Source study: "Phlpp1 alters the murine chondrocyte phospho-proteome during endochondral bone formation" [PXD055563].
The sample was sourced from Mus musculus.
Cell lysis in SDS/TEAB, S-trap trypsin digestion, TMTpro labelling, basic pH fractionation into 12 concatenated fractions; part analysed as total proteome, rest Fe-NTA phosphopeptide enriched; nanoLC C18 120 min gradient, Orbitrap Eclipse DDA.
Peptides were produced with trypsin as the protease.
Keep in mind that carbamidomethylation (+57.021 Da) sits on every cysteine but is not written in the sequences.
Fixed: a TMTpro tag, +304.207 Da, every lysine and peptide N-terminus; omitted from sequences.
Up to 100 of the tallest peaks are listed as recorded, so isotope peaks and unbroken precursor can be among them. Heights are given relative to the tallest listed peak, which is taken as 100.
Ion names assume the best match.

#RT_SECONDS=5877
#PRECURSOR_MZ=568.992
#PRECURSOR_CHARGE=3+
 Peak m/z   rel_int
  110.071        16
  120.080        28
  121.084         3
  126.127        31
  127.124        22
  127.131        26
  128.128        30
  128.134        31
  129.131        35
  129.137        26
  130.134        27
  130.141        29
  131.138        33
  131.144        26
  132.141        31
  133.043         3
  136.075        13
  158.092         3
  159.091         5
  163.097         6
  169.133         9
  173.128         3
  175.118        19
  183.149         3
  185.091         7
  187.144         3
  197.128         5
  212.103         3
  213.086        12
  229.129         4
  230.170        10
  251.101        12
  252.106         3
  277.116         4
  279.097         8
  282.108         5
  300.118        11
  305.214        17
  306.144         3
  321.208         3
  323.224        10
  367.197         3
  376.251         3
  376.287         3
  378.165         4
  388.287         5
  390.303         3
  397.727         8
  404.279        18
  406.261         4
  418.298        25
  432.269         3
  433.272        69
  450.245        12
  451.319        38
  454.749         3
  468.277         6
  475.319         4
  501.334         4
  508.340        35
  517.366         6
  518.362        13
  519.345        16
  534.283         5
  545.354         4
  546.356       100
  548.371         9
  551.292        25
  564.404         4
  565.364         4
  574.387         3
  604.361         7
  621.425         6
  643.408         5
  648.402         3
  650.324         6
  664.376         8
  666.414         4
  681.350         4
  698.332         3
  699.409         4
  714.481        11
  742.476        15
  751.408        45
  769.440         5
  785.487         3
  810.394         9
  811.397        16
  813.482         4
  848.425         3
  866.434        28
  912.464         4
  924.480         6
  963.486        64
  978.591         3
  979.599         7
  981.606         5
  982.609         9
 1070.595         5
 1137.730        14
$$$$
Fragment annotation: 120.080 -> imm(F) | 121.084 -> imm(F) M+1 | 126.127 -> reporter | 127.124 -> reporter | 127.131 -> reporter | 128.128 -> reporter | 128.134 -> reporter | 129.131 -> reporter | 129.137 -> reporter | 130.134 -> reporter | 130.141 -> reporter | 131.138 -> reporter | 131.144 -> reporter | 132.141 -> reporter | 158.092 -> y1-NH3 | 169.133 -> internal-PV-CO | 175.118 -> y1 | 185.091 -> internal-PD-CO | 197.128 -> internal-PV | 213.086 -> internal-PD | 229.129 -> y2-NH3 | 282.108 -> internal-PDS-H2O | 300.118 -> internal-PDS | 305.214 -> whole tag | 306.144 -> internal-TGF | 433.272 -> b1 | 450.245 -> y4 | 518.362 -> a2 | 546.356 -> b2 | 551.292 -> y5 | 643.408 -> b3 | 664.376 -> y6 | 714.481 -> a4 | 742.476 -> b4 | 751.408 -> y7 | 848.425 -> y8-H2O | 866.434 -> y8 | 963.486 -> y9
Top hit: QLPVPDSITGFAR (99%)
Modified residues: only the fixed ones; Molecular formula: C71[13C]7H126N18[15N]2O22; Calculated monoisotopic mass: 1703.9531 Da; Intensity explained: 66%; Bond coverage: 10 of 12; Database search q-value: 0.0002; Species: Mus musculus; Order not shown by the fragments: G10-A12